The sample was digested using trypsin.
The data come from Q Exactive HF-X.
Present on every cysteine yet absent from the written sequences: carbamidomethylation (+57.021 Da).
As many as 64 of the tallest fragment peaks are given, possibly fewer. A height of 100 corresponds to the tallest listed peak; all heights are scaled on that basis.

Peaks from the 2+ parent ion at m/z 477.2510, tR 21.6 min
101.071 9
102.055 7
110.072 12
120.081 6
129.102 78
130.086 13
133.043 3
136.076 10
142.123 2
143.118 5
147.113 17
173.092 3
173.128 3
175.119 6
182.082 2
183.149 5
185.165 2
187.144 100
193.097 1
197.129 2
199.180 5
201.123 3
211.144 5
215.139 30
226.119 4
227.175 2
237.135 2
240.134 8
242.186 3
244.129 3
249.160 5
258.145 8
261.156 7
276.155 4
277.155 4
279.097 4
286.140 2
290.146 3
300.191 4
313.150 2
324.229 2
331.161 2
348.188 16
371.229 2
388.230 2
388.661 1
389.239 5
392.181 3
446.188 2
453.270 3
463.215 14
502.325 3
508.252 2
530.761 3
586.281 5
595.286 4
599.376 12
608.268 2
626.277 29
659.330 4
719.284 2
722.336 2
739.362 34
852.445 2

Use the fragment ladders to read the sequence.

Precursor record: m/z 477.2510 | charge 2+ | neutral mass 952.487 Da.

With water plus a proton (19.018) as the starting point, the y ladder from the C-terminus reads:
y1 147.113: +128.095 = K
y2 261.156: +114.043 = N
y3 348.188: +87.032 = S
y4 463.215: +115.027 = possibly D
y5 626.277: +163.062 = Y
y6 739.362: +113.085 = L/I
y7 852.445: +113.083 = L/I
Interval from the last y ion to the full peptide (MH+): 101.05 = T

These steps get as far as TLLY(115.027 Da)SNK, leaving the gaps open. Any L could be I.

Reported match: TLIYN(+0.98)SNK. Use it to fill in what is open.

- N(+0.98): calculated 115.027, observed 115.027
The whole peptide comes to 952.487 Da, against 952.487 measured.

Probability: 0.99
Peak assignments: y1 +K 147.11 | y2 +N 261.16 | y3 +S 348.19 | y4 +N(+0.98) 463.22 | y5 +Y 626.28 | y6 +I 739.36 | y7 +L 852.45 | b2 +TL 215.14 | y1-H2O 129.10 | y1-NH3 130.09 | y2-NH3 244.13 | y3-NH3 331.16 | y4-NH3 446.19 | y5-H2O 608.27 | y6-NH3 722.34 | b2-H2O 197.13 | a2 187.14 | int. LI-CO 199.18 | int. LI 227.18 | int. IY-CO 249.16 | int. IY 277.16 | int. YN(+0.98) 279.10 | int. IYN(+0.98) 392.18 | imm Y 136.08